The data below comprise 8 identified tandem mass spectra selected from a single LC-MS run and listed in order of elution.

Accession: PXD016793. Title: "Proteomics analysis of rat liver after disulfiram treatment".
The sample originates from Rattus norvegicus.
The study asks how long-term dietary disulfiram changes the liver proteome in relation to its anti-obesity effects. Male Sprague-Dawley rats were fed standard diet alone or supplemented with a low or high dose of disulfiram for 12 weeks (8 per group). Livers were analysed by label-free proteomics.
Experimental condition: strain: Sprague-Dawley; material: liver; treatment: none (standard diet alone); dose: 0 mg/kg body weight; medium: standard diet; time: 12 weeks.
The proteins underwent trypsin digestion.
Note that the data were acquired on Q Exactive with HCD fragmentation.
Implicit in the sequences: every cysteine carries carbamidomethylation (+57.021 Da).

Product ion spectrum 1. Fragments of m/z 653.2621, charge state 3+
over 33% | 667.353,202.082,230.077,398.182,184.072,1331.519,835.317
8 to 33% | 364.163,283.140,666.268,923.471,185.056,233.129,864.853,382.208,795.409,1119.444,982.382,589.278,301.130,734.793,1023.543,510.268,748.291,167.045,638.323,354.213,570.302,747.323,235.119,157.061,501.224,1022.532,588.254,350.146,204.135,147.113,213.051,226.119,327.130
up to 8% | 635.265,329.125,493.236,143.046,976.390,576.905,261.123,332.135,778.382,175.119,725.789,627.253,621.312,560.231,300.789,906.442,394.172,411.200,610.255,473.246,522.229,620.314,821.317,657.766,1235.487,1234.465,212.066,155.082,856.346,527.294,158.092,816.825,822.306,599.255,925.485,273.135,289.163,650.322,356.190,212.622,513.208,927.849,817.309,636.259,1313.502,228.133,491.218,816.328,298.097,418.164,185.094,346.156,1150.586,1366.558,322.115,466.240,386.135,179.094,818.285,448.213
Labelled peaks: {"y1": 147.113, "y2": 204.135, "y3": 364.163, "y4": 501.224, "y5": 588.254, "y6": 748.291, "y7": 835.317, "y7^2": 418.164, "y8": 982.382, "y9": 1119.444, "y9^2": 560.231, "y10": 1234.465, "y11": 1331.519, "y11^2": 666.268, "y12^2": 734.793, "y13^2": 816.328, "y14^2": 864.853, "y14^3": 576.905, "b2": 230.077, "b3": 327.130, "b5": 627.253, "b8": 976.390, "y3-H2O": 346.156, "y7-H2O": 817.309, "y7-NH3": 818.285, "y11-H2O": 1313.502, "y12-H2O^2": 725.789, "y14-NH3^2": 856.346, "b2-H2O": 212.066, "b2-NH3": 213.051, "b7-H2O": 821.317, "b7-NH3": 822.306, "a2": 202.082, "a5": 599.255, "HPD internal": 350.146, "PYH internal": 398.182, "DPYH internal": 513.208, "PYHPDH internal": 747.323, "y13^2+i": 816.825}
Candidate sequences:
  NDPYHPDHFSCSHCGK (99%)
Elemental formula: C82H112N26O27S2
Error: +0.7 ppm
Share of listed intensity explained: 44%
Precursor neutral mass: 1956.764 Da
Residues whose order the peaks leave open: N1-D2

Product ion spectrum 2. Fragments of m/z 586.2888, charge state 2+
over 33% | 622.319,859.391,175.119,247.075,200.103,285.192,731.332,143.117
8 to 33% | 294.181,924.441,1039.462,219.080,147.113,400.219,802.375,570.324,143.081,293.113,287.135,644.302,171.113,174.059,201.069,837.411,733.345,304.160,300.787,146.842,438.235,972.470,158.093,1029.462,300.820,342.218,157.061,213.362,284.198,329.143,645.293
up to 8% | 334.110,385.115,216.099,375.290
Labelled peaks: {"y1": 175.119, "y2": 304.160, "y6": 644.302, "y7": 731.332, "y8": 802.375, "y9": 859.391, "y10": 972.470, "b2": 143.081, "b3": 200.103, "y1-NH3": 158.093, "y2-NH3": 287.135, "GAS internal": 216.099}
Candidate sequences:
  AAGIGASGPGEER (99%)
Elemental formula: C47H78N16O19
Error: +0.1 ppm
Share of listed intensity explained: 37%
Precursor neutral mass: 1170.563 Da
Residues whose order the peaks leave open: G8-E11
Likely interfering peptide: MDSSQPSGSFK (2+), giving y1 147.113, b2 247.075, y2 294.181, y4 438.235, y6 622.319, y8 837.411, y9 924.441, y10 1039.462

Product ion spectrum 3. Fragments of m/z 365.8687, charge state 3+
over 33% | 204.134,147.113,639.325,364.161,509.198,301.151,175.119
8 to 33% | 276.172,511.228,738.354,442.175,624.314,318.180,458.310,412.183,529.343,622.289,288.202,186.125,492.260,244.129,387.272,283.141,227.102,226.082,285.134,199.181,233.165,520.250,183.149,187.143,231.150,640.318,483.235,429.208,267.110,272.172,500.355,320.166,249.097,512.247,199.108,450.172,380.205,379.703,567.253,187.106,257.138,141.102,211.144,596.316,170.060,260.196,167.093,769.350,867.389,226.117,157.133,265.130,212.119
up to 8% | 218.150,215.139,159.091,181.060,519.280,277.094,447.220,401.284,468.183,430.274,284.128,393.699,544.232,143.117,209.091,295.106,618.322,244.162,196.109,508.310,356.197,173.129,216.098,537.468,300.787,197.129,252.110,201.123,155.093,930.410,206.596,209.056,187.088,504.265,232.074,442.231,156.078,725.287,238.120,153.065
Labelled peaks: {"y1": 175.119, "y2": 288.202, "y3": 387.272, "y4": 458.310, "y5": 529.343, "b3": 252.110, "b5": 468.183, "b6": 567.253, "b6^2": 284.128, "b5-H2O": 450.172, "a2": 167.093}
Candidate sequences:
  HGGESVAAVLR (90%)
Elemental formula: C46H78N16O15
Error: +0.9 ppm
Share of listed intensity explained: 12%
Precursor neutral mass: 1094.584 Da
Residues whose order the peaks leave open: H1-G3, E4-S5

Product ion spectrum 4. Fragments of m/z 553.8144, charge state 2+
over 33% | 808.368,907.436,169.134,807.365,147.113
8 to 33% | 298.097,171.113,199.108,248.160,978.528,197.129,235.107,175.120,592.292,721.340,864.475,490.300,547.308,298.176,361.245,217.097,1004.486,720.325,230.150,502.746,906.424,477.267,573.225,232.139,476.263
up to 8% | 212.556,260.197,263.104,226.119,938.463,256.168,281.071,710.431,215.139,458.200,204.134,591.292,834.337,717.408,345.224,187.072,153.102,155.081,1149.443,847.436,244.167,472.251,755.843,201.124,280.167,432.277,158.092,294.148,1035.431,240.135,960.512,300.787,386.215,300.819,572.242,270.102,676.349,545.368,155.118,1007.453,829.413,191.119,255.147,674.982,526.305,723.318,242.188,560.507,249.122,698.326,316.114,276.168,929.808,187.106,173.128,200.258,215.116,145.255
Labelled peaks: {"y1": 147.113, "y2": 260.197, "y3": 361.245, "y4": 432.277, "y5": 545.368, "y7": 717.408, "y8": 864.475, "y9": 978.528, "b8": 847.436, "b9": 960.512, "y2-H2O": 242.188, "b2-NH3": 226.119, "b8-H2O": 829.413, "b9-NH3^2": 472.251}
Candidate sequences:
  KNFGDLATIK (90%)
Elemental formula: C50H83N13O15
Error: +1.0 ppm
Share of listed intensity explained: 14%
Precursor neutral mass: 1105.614 Da
Residues whose order the peaks leave open: G4-D5

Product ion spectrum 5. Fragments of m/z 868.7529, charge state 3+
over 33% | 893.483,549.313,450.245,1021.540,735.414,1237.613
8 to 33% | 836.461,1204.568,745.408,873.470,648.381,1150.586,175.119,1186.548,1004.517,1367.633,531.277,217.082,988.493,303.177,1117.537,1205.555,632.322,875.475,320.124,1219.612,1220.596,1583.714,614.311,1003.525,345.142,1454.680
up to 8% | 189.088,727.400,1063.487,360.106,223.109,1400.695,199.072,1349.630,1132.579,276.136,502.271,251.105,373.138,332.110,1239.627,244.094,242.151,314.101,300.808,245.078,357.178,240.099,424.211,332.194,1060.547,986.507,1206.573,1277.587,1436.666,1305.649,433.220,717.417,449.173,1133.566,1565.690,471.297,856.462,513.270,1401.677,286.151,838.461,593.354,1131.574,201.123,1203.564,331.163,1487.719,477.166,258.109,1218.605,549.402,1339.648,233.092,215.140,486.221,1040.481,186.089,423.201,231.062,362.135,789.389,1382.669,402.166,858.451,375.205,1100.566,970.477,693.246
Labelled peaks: {"y1": 175.119, "y2": 303.177, "y3": 450.245, "y4": 549.313, "y5": 648.381, "y6": 735.414, "y7": 836.461, "y8": 893.483, "y9": 1021.540, "y10": 1150.586, "y11": 1237.613, "y13": 1487.719, "b3": 331.163, "b5": 531.277, "b6": 632.322, "b7": 745.408, "b8": 873.470, "b9": 988.493, "b10": 1117.537, "b11": 1204.568, "b12": 1367.633, "b14": 1583.714, "y2-NH3": 286.151, "y3-NH3": 433.220, "y8-H2O": 875.475, "y9-H2O": 1003.525, "y9-NH3": 1004.517, "y9-H2O^2": 502.271, "y10-H2O": 1132.579, "y10-NH3": 1133.566, "y11-H2O": 1219.612, "y11-NH3": 1220.596, "y12-H2O": 1382.669, "b5-H2O": 513.270, "b6-H2O": 614.311, "b7-H2O": 727.400, "b9-H2O": 970.477, "b11-H2O": 1186.548, "b12-H2O": 1349.630, "b13-H2O": 1436.666, "b14-H2O": 1565.690, "b22-H2O^2": 1206.573, "a7": 717.417, "QG internal": 186.089, "TS internal": 189.088, "ES-H2O internal": 199.072, "SL internal": 201.123, "LT internal": 215.140, "ES internal": 217.082, "SY-CO internal": 223.109, "SY-H2O internal": 233.092, "EQ-H2O internal": 240.099, "LQ internal": 242.151, "QD internal": 244.094, "DE internal": 245.078, "SY internal": 251.105, "EQ internal": 258.109, "FQ internal": 276.136, "DES internal": 332.110, "SEQ internal": 345.142, "LQD internal": 357.178, "QDE internal": 373.138, "VFQ internal": 375.205, "LQDE internal": 486.221}
Candidate sequences:
  KSDSLTLQDESYSEQGTSVVFQR (99%)
Elemental formula: C110H174N30O43
Error: +0.7 ppm
Share of listed intensity explained: 83%
Precursor neutral mass: 2603.237 Da
Residues whose order the peaks leave open: K1-D3, S4-L5
Likely interfering peptide: FGDLSSASAIM(+15.99)GNPQVK (2+), giving b3 320.124, y7 789.389, y10 1060.547, y11 1131.574, y13 1305.649

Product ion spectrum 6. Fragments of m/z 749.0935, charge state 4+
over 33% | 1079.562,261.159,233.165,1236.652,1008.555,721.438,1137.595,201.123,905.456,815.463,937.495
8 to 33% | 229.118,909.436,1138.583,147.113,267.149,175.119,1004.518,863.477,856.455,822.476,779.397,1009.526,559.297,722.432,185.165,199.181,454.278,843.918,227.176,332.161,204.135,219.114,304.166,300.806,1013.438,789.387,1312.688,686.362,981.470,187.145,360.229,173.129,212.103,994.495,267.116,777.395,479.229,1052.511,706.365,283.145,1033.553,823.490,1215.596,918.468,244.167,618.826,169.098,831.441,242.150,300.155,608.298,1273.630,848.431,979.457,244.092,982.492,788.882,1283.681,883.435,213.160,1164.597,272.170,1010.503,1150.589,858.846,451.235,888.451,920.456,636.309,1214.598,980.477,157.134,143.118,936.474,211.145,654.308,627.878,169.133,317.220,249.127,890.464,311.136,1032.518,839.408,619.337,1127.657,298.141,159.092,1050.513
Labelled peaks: {"y1": 175.119, "y7": 883.435, "y8": 982.492, "y9": 1079.562, "y11": 1273.630, "y14^2": 779.397, "y15^2": 843.918, "y16^2": 909.436, "b9": 1013.438}
Candidate sequences:
  VGDFNESTYYMEGNLGHPVFQTQFGR (90%)
Elemental formula: C134H189N35O42S
Error: -0.0 ppm
Share of listed intensity explained: 13%
Precursor neutral mass: 2992.345 Da
Residues whose order the peaks leave open: V1-Y9, G13-L15, G16-H17, F20-G25

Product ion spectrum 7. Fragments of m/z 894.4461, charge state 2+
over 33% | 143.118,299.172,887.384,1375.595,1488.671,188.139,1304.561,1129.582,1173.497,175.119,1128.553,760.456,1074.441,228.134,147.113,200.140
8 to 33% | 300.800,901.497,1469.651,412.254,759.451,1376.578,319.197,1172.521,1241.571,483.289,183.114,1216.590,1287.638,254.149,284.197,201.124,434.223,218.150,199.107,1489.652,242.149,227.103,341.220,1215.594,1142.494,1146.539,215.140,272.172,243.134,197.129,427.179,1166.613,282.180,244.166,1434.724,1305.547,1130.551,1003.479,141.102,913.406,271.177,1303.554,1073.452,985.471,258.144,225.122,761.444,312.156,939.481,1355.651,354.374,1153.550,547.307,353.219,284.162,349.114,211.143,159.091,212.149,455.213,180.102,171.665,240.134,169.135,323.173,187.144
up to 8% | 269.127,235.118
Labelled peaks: {"y1": 147.113, "y2": 218.150, "y3": 319.197, "y4": 434.223, "y5": 547.307, "y9": 901.497, "b7": 887.384, "b10": 1142.494, "b11": 1241.571, "y2-H2O": 200.140, "y2-NH3": 201.124}
Candidate sequences:
  (-17.03)-QEFDRLDPSAVLDTAK (90%)
Elemental formula: C78H122N20O28
Error: +2.2 ppm
Share of listed intensity explained: 16%
Precursor neutral mass: 1786.878 Da
Residues whose order the peaks leave open: Q1-D7, P8-A10

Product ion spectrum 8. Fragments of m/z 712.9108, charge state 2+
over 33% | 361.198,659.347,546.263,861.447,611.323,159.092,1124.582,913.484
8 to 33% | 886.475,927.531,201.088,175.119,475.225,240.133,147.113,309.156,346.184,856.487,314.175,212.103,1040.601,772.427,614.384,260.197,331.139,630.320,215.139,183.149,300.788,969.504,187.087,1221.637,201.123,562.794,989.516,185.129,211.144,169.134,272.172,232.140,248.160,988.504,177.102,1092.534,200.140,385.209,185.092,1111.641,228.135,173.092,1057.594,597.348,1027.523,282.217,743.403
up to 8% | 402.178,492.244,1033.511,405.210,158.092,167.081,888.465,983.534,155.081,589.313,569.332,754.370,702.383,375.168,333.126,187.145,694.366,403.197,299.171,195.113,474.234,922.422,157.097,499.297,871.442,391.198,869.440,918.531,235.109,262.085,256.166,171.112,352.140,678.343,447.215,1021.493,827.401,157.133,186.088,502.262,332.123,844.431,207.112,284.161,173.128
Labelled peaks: {"y1": 175.119, "y2": 272.172, "y4": 502.262, "y5": 630.320, "y6": 743.403, "y7": 856.487, "y8": 927.531, "y9": 1040.601, "y10": 1111.641, "b2": 201.088, "b3": 314.175, "b4": 385.209, "b6": 569.332, "y1-NH3": 158.092, "a2": 173.092}
Candidate sequences:
  AELALALLQETPR (90%)
Elemental formula: C63H109N17O20
Error: +2.5 ppm
Share of listed intensity explained: 14%
Precursor neutral mass: 1423.807 Da
Residues whose order the peaks leave open: A1-E2, E10-T11
Likely interfering peptide: EKFSPLTANLM(+15.99)NLLAENGR (3+), giving y2 232.140, y3 346.184, b3 405.210, y4 475.225, b4 492.244, y5 546.263, y6 659.347, b6 702.383, y7 772.427, y8 886.475, b9 988.504, y9 1033.511